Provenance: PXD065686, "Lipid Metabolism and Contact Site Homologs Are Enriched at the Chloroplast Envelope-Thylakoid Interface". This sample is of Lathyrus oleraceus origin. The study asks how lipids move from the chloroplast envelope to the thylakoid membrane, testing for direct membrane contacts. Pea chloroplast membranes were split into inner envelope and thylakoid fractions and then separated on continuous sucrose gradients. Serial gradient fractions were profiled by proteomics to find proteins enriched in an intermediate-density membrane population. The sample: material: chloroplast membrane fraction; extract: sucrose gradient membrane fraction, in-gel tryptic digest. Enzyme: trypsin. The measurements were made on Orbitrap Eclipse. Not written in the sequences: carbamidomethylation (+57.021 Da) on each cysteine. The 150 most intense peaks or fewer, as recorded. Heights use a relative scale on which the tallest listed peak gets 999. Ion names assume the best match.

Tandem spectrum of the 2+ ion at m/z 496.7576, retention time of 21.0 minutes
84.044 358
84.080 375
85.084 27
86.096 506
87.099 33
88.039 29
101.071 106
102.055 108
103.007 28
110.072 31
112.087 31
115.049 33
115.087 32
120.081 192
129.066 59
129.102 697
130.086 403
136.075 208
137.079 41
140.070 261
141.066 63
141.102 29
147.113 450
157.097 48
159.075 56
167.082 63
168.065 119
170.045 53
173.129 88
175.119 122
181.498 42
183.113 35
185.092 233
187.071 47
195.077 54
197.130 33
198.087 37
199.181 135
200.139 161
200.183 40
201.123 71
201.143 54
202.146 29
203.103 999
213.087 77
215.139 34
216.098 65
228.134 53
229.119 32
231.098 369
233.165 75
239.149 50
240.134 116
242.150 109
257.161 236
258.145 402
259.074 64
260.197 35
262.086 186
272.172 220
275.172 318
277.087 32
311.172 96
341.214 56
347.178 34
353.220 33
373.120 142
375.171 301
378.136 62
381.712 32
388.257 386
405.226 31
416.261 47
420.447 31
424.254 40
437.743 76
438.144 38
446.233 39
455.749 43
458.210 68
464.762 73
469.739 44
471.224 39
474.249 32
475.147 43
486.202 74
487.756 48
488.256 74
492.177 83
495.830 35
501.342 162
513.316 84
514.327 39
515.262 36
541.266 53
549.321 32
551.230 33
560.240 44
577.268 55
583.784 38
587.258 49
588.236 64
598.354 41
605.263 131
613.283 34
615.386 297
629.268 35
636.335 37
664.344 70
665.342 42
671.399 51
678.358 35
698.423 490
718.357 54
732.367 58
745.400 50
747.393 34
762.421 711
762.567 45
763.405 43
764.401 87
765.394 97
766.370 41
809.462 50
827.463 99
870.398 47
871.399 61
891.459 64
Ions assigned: 147.11 is y1; 275.17 is y2; 388.26 is y3; 501.34 is y4; 615.39 is y5; 762.42 is y6; 381.71 is y6^2; 891.46 is y7; 446.23 is y7^2; 231.10 is b2; 378.14 is b3; 492.18 is b4; 605.26 is b5; 718.36 is b6; 129.10 is y1-18; 130.09 is y1-17; 257.16 is y2-18; 258.15 is y2-17; 598.35 is y5-17; 698.42 is y6-64; 745.40 is y6-17; 827.46 is y7-64; 213.09 is b2-18; 475.15 is b4-17; 541.27 is b5-64; 587.26 is b5-18; 588.24 is b5-17; 203.10 is a2; 577.27 is a5; 464.76 is parent-64^2; 487.76 is parent-18^2; 200.14 is int(NL-28); 228.13 is int(NL); 242.15 is int(LQ); 259.07 is int(EM(+15.99)-18); 262.09 is int(M(+15.99)N); 277.09 is int(EM(+15.99)); 375.17 is int(M(+15.99)NL); 488.26 is int(M(+15.99)NLL); 84.04 is Imm-E-18; 84.08 is Imm-K-17; 86.10 is Imm-L/I; 101.07 is Imm-Q; 102.06 is Imm-E; 85.08 is Imm-K-17 isotope; 87.10 is Imm-L/I isotope; 201.14 is int(NL-28) isotope
Best match: TEM(+15.99)NLLQK
ID confidence: 0.99
Elemental formula: C41H73N11O15S
Intensity explained: 65%
Bonds covered: 7 of 7
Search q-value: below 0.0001
From protein: Violaxanthin de-epoxidase (KIW84_030223, A0A9D4XP18)
Residues: 409-416
Species: Pisum sativum
Observed mass: 991.501 Da
Order not shown by the fragments: none